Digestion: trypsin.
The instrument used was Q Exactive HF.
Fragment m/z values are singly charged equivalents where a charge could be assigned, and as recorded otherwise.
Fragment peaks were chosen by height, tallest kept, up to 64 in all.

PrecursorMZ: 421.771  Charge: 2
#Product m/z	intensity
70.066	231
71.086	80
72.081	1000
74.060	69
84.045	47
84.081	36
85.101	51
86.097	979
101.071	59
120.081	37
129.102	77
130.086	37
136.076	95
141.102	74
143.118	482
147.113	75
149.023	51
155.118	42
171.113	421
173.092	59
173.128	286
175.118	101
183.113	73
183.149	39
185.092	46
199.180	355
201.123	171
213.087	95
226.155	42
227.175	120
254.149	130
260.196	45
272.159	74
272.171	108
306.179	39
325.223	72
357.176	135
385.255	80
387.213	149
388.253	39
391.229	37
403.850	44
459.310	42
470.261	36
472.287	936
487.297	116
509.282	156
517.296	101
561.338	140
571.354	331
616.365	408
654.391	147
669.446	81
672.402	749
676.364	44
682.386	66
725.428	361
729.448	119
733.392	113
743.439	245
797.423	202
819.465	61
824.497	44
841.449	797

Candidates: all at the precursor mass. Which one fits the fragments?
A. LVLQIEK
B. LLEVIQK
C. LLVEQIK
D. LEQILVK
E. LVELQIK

Option C: LLVEQIK. Looking at matched b and y ions, we get 3 for A, 5 for B, 7 for C, 2 for D and 4 for E.

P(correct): 0.99
Assignments: y1 147.113, y2 260.196, y3 388.253, y4 517.296, y5 616.365, y6 729.448, b2 227.175, y1-H2O 129.102, y1-NH3 130.086, a2 199.180, VEQ internal 357.176, LVEQ internal 470.261, imm V 72.081, imm E-H2O 84.045, imm K-NH3 84.081, imm L/I 86.097, imm Q 101.071